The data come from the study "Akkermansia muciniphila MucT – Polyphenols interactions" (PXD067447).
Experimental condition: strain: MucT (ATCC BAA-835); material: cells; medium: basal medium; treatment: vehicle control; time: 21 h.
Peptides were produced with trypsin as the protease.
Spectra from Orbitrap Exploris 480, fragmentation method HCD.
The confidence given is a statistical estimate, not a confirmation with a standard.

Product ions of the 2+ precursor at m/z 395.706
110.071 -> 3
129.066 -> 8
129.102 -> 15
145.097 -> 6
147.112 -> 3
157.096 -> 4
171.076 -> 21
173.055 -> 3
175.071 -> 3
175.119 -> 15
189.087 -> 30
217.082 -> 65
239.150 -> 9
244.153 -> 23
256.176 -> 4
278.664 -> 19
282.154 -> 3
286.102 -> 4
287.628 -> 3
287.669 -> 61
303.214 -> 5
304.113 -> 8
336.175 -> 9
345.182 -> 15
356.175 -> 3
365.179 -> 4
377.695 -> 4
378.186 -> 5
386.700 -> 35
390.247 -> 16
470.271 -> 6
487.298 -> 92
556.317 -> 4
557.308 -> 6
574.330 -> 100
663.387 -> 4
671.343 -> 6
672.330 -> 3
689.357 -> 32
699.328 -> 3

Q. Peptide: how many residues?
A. It contains 7 residues.

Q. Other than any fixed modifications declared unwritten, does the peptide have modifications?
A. Negative.

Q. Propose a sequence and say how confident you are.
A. TDSPSKR, 99%

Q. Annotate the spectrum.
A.
| m/z | ion |
|---|---|
| 175.119 | y1 |
| 189.087 | a2 |
| 217.082 | b2 |
| 244.153 | y4++ |
| 278.664 | y5-H2O++ |
| 286.102 | b3-H2O |
| 287.669 | y5++ |
| 303.214 | y2 |
| 304.113 | b3 |
| 336.175 | y6-H2O++ |
| 345.182 | y6++ |
| 386.700 | precursor-H2O++ |
| 390.247 | y3 |
| 470.271 | y4-NH3 |
| 487.298 | y4 |
| 556.317 | y5-H2O |
| 557.308 | y5-NH3 |
| 574.330 | y5 |
| 671.343 | y6-H2O |
| 672.330 | y6-NH3 |
| 689.357 | y6 |

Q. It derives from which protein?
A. DNA polymerase I (polA, B2UNN5), residues 2 to 8.

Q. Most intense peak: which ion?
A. What appears at m/z 574.330 is y5, namely the last 5 residues (SPSKR), charge 1+.